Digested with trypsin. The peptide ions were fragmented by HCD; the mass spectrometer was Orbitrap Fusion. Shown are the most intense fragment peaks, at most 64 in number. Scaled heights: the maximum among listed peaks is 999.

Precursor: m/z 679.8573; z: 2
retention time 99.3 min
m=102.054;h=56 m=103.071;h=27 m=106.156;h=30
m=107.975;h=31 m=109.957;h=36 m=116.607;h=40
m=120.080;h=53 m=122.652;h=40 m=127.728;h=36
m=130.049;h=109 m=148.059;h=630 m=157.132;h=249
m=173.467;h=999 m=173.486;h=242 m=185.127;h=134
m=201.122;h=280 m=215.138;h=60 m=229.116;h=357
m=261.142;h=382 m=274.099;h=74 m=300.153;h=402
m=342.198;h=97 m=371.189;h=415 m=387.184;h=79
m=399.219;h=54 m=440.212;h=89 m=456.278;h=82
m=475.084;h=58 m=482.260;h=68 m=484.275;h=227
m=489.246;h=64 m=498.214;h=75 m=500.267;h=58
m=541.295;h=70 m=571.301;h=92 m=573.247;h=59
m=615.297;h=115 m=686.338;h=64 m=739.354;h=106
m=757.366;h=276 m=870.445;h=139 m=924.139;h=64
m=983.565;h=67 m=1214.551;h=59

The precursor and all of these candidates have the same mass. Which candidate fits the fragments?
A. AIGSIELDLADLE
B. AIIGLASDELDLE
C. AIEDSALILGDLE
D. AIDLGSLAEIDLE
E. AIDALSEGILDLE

E, i.e. AIDALSEGILDLE. b and y ion matches: 4 for A, 5 for B, 3 for C, 6 for D and 10 for E.

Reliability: high
Interpreted peaks:
102.054: immonium E
130.049: y1-H2O
148.059: y1
157.132: a2
185.127: b2
201.122: int. LS
229.116: int. ID
261.142: y2
274.099: int. SEG
300.153: b3
342.198: int. ILD
371.189: b4
387.184: int. DALS
399.219: int. GILD
456.278: a5
484.275: b5
489.246: y4
571.301: b6
739.354: b8-H2O
757.366: b8
870.445: b9